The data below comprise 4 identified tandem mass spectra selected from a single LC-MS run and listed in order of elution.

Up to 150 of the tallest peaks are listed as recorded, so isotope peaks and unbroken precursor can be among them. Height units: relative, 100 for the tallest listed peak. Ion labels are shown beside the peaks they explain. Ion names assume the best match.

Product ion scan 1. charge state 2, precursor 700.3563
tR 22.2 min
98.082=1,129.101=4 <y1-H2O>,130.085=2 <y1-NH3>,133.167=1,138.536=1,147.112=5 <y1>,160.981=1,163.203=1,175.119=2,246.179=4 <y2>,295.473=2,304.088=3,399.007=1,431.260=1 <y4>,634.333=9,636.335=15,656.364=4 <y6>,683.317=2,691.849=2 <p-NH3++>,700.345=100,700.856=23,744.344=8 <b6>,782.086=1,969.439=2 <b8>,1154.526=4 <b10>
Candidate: GREWTNPQGQVK, highly likely, 90%

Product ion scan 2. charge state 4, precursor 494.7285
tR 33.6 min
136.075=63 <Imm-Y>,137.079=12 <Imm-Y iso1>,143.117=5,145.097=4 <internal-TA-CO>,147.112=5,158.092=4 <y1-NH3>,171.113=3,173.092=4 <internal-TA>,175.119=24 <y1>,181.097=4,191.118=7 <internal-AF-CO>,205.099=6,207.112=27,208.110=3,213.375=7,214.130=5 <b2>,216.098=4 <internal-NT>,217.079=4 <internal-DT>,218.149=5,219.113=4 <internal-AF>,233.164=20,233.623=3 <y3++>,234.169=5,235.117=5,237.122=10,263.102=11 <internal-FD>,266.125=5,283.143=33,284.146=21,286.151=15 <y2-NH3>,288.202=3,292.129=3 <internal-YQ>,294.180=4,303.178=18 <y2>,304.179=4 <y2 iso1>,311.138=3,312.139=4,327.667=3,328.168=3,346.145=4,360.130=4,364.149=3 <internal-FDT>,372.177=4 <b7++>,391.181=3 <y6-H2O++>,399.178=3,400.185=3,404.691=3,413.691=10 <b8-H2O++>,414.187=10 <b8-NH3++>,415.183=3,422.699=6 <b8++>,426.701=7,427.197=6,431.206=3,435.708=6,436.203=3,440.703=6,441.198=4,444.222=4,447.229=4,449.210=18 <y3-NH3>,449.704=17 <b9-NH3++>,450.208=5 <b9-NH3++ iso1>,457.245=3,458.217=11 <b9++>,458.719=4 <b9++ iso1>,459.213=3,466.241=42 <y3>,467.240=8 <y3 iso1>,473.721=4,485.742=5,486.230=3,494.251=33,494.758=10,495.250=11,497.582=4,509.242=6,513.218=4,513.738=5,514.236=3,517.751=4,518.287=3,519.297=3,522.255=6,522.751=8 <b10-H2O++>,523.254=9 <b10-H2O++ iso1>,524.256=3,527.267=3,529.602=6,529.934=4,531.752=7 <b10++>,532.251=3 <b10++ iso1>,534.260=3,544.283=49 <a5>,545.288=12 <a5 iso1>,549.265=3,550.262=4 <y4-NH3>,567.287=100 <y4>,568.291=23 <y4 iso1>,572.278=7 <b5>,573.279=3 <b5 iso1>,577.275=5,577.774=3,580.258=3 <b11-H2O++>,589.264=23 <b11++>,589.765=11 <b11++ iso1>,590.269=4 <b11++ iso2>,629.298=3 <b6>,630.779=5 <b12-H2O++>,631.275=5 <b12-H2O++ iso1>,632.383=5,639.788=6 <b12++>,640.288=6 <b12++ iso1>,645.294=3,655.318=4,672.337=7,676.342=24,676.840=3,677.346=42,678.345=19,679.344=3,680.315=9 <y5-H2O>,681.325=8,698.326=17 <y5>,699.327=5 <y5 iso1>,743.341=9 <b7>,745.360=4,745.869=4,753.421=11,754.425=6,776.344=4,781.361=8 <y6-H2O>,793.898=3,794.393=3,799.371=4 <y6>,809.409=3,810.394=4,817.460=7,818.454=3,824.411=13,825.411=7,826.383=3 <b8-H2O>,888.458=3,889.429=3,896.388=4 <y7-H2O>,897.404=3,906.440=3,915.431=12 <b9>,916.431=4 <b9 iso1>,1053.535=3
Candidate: GRKDDGNTAFDTMTYQR, almost certain, 99%

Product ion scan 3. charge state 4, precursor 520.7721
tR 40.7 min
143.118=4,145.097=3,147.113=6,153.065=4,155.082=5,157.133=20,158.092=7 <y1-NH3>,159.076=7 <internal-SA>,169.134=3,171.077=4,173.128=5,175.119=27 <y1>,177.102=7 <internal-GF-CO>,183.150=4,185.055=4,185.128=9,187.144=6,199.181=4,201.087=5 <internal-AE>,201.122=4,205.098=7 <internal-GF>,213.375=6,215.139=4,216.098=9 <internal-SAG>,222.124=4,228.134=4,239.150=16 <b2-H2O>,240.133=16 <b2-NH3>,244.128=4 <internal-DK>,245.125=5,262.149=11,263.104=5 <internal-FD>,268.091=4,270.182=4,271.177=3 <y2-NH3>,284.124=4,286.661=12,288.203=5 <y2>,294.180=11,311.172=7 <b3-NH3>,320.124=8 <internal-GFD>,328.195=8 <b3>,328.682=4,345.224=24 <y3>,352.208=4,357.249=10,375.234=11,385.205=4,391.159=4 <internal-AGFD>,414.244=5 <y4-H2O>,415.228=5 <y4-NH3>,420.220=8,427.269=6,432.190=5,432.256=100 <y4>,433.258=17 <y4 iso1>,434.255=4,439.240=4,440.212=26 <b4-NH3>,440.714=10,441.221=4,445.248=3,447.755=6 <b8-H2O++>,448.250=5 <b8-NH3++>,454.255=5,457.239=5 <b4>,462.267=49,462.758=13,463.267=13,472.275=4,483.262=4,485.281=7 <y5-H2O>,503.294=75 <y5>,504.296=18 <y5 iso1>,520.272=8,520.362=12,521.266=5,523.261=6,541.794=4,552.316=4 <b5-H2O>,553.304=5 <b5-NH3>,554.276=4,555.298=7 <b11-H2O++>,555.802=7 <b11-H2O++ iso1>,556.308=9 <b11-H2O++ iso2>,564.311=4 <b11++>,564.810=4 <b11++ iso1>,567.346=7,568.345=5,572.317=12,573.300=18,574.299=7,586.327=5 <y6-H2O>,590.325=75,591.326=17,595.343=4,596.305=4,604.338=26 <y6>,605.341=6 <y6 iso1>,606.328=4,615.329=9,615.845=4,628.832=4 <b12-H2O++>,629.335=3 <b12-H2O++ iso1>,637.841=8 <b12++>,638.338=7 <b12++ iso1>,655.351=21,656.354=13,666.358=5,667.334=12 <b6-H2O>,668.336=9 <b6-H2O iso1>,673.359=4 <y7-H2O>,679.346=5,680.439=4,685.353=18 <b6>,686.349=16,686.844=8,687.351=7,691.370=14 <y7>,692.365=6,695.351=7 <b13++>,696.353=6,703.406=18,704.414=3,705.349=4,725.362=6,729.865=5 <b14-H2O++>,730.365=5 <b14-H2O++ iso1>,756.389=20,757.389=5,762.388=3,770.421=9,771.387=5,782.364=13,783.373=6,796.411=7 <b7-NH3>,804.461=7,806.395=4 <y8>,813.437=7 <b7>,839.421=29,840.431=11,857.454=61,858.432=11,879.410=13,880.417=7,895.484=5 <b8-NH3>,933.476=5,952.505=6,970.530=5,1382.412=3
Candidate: QKAELDKVSAGFDSTASGLR, almost certain, 99%

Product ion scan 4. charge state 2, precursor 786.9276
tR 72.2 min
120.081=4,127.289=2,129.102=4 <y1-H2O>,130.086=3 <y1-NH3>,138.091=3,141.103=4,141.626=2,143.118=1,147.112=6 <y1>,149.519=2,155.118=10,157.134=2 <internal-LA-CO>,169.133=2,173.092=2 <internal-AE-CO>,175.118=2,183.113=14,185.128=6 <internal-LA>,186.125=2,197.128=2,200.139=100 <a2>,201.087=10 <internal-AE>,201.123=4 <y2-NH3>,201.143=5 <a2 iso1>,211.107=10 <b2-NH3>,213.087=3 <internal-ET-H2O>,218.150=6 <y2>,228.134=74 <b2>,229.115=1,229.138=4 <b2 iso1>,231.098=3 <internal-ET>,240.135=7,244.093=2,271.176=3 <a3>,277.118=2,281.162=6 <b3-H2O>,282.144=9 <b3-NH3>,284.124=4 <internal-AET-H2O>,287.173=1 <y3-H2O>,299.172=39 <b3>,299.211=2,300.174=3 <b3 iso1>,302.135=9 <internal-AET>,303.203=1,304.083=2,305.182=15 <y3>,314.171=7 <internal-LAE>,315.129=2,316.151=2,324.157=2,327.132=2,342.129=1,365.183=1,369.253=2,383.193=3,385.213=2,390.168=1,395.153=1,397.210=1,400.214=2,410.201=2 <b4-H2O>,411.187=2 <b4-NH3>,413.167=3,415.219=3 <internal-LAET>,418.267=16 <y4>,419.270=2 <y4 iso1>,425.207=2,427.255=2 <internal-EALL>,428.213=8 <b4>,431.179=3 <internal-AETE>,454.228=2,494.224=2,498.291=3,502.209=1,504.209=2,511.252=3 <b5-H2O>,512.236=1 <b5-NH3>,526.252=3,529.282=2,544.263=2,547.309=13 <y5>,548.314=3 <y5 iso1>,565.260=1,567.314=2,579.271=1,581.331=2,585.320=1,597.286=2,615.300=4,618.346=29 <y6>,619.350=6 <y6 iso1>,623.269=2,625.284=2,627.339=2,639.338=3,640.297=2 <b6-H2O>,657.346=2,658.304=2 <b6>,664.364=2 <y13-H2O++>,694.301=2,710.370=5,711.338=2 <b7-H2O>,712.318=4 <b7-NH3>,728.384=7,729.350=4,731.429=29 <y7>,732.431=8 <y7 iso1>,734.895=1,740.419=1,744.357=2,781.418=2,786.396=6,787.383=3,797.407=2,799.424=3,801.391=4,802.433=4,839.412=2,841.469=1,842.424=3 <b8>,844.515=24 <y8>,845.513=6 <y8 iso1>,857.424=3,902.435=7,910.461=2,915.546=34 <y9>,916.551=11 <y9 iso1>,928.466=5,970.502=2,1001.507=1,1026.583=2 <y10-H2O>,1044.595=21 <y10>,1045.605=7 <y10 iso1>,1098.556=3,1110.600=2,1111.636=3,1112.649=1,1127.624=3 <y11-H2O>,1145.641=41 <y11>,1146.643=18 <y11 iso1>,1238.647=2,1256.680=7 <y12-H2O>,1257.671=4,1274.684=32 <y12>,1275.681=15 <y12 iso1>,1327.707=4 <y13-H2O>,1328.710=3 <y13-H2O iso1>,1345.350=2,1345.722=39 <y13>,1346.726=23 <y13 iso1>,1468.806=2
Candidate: NLAETEALLAELSAK, almost certain, 99%

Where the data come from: Sample from Maribacter sp. MAR_2009_72. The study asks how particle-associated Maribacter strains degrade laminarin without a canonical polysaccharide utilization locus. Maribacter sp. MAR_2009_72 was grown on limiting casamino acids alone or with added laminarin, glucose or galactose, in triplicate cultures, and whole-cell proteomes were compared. Experimental condition: strain: MAR_2009_72 (DSM 29384); material: cells; medium: HaHa_100V with 0.3 g/L casamino acids; treatment: galactose; dose: 2 g/L; time: harvest at OD600 0.25. The protein sample was treated with trypsin for digestion. Acquisition: HCD on Q Exactive HF.